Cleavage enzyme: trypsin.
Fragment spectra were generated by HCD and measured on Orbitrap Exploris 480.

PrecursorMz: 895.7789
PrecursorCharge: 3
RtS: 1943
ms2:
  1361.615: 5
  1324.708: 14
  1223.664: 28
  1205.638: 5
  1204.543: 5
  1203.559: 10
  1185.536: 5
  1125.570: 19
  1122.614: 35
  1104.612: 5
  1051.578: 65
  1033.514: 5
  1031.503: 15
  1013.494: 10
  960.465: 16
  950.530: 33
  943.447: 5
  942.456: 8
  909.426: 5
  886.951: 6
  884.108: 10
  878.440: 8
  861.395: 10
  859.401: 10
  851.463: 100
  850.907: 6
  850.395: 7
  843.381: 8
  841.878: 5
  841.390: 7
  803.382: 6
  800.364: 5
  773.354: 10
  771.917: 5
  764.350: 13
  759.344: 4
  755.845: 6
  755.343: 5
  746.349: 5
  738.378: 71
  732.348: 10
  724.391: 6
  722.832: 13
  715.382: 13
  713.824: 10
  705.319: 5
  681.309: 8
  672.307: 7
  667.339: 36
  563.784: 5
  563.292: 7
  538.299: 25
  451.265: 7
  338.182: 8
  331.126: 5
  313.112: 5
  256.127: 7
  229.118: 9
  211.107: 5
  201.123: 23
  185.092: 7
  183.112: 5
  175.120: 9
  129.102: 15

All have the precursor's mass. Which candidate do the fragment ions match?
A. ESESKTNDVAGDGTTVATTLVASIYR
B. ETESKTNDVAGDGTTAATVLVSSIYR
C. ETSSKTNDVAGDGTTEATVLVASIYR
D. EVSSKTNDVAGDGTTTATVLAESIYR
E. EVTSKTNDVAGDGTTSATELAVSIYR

The answer is EVSSKTNDVAGDGTTTATVLAESIYR, option D.

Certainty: secure
Peak assignments: 851.463 y7 | 738.378 y6 | 1051.578 y9 | 667.339 y5 | 1122.614 y10 | 950.530 y8 | 1223.664 y11 | 538.299 y4 | 201.123 a2 | 960.465 b9 | 1031.503 b10 | 1324.708 y12 | 722.832 b15-H2O^2 | 1203.559 b12 | 773.354 b16-H2O^2 | 861.395 b8 | 859.401 b18-H2O^2 | 1013.494 b10-H2O | 175.120 y1 | 229.118 b2 | 942.456 b9-H2O | 338.182 y2 | 681.309 b14^2 | 843.381 b8-H2O | 451.265 y3 | 672.307 b14-H2O^2 | 331.126 int. TND | 211.107 b2-H2O | 1104.612 y10-H2O | 313.112 int. TND-H2O | 1185.536 b12-H2O | 909.426 b19-NH3^2 | 1361.615 b14